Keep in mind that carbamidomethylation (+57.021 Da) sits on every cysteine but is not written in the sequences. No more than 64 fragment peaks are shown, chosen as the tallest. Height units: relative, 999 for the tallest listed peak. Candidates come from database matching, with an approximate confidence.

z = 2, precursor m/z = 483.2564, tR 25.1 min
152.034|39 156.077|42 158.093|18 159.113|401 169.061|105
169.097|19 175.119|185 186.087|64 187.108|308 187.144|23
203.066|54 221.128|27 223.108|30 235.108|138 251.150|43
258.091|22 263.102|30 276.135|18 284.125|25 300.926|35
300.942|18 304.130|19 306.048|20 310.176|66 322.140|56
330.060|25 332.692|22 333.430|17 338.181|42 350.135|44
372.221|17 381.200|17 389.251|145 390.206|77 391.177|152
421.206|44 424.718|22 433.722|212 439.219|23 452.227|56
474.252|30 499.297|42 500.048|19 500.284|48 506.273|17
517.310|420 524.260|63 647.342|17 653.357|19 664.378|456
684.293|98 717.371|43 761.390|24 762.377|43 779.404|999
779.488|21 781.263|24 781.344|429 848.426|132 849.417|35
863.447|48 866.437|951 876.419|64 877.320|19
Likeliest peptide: VSDFQK(hib)R - 90%
Modifications: hydroxyisobutyrylation on K6
Chemical formula: C42H68N12O14
Calculated monoisotopic mass: 964.4978 Da
Precursor error: +0.5 ppm
Precursor neutral mass: 964.498 Da
Fragment assignments: y1 (175.119) | y2 (389.251) | y3 (517.310) | y4 (664.378) | y4^2 (332.692) | y5 (779.404) | y5^2 (390.206) | y6 (866.437) | y6^2 (433.722) | b2 (187.108) | y1-NH3 (158.093) | y2-NH3 (372.221) | y3-H2O (499.297) | y3-NH3 (500.284) | y5-H2O (761.390) | y5-NH3 (762.377) | y5-H2O^2 (381.200) | y6-H2O (848.426) | y6-NH3 (849.417) | y6-H2O^2 (424.718) | b2-H2O (169.097) | b3-H2O (284.125) | a2 (159.113) | p-H2O^2 (474.252) | internal-SD (203.066) | internal-DF-CO (235.108) | internal-DF (263.102) | internal-FQ (276.135) | internal-SDF (350.135)

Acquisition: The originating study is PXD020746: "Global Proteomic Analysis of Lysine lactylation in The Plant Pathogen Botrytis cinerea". Mycelia grown in YEPD, lysed in urea buffer, TCA/acetone precipitated, trypsin digested, high-pH reverse-phase fractionated, anti-lactyllysine immunoaffinity enriched; nanoLC C18 reversed-phase, Q Exactive Orbitrap data-dependent MS/MS. Sample details: organism: Botrytis cinerea; strain: B05.10; material: mycelium; genotype: wild type; medium: YEPD; extract: anti-lactyllysine enriched tryptic peptides. Digestion of the proteins employed trypsin. The measurements used Q Exactive HF as the mass spectrometer and HCD for fragmentation.